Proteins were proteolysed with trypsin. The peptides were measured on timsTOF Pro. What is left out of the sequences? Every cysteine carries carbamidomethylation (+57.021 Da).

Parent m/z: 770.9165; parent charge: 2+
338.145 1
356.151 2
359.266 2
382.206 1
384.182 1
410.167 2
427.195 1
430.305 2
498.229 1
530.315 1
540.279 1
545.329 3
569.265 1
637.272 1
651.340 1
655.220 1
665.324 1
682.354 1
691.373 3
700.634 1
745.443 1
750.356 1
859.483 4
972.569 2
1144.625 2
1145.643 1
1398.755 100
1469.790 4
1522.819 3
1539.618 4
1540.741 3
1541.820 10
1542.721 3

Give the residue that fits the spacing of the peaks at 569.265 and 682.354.
With a residue mass of 113.084, leucine or isoleucine (L/I) matches the gap of 113.089.

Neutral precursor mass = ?
Applying (m/z − 1.00728) × 2 yields 1539.818 Da.

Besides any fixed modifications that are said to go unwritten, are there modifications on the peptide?
No, nothing to report.

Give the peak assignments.
y3 at 359.266; b5 at 384.182; int. PGSNA at 427.195; y4 at 430.305; b6 at 498.229; int. PGSNAI at 540.279; y5 at 545.329; b7 at 569.265; b8-NH3 at 665.324; b8 at 682.354; y14-NH3++ at 691.373; y7 at 745.443; y8 at 859.483; y9 at 972.569; y14 at 1398.755; y15 at 1469.790

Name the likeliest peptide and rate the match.
- AAPGSNAINTVDALVK [99%]

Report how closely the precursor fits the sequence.
The error is -4.7 ppm, given a calculated m/z of 770.9201.